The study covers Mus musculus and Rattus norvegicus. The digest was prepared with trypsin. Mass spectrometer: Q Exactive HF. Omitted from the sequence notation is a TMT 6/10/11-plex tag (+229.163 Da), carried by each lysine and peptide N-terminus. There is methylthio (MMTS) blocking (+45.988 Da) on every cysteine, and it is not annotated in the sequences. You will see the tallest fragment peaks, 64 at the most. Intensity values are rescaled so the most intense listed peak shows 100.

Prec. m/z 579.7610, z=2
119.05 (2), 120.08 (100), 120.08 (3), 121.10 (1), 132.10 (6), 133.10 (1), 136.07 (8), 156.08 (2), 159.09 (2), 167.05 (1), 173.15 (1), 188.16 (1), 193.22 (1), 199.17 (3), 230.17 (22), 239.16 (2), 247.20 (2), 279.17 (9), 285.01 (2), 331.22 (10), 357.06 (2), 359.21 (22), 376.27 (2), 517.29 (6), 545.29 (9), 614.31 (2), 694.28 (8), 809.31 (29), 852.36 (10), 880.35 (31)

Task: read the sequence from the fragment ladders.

At charge 2+, a precursor m/z of 579.7610 gives a neutral mass of 1157.507 Da.

Series: b; read from: N-terminus; start: a proton (1.007):
b1 359.21: +358.20 = E with the terminal +229.16
b2 545.29: +186.08 = W
b3 694.28: +148.99 = C(+45.99)
b4 809.31: +115.03 = D
b5 880.35: +71.04 = A
From the last b ion to the whole peptide (MH+, less water): 260.15 = a gap, perhaps F + L/I

These singly charged ions give only part of the sequence: EWCDA(260.15 Da).

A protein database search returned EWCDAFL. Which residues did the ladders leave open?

260.15 = FL (calculated 260.152)
Whole peptide: calculated 1157.509 Da, measured 1157.507.

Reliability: 99%
Explained peaks: 120.08 is Imm-F, 132.10 is y1, 159.09 is Imm-W, 230.17 is tag ion, 279.17 is y2, 331.22 is a1, 359.21 is b1, 517.29 is a2, 545.29 is b2, 694.28 is b3, 809.31 is b4, 852.36 is a5, 880.35 is b5